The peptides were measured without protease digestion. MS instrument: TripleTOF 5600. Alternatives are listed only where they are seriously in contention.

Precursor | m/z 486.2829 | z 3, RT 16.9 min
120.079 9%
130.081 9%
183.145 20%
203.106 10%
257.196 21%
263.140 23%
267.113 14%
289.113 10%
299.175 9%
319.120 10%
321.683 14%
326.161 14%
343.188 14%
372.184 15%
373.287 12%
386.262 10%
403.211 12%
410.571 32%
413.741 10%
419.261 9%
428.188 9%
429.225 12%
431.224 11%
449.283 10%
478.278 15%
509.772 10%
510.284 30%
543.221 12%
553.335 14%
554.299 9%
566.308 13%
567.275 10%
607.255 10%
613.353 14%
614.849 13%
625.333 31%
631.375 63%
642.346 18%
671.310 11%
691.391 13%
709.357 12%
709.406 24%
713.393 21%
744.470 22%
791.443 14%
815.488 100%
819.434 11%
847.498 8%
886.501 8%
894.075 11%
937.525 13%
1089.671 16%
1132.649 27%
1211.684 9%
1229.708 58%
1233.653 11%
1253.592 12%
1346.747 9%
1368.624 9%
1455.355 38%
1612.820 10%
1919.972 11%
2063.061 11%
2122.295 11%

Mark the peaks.
815.49 y7
631.38 y5
625.33 b6-NH3
744.47 y6
713.39 b7
257.20 b2
642.35 b6
478.28 b9^2
372.18 int. KEN
321.68 b6^2
613.35 y5-H2O
937.53 b9-H2O
373.29 y3
413.74 b8^2
554.30 b5-NH3
886.50 y8

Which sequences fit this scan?
KKENAAALEELLK
Probability correct: 99%

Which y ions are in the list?
y3, y5, y6, y7 and y8.

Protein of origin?
Tumor necrosis factor receptor superfamily member 19L (RELT, Q969Z4), residues 234 to 246.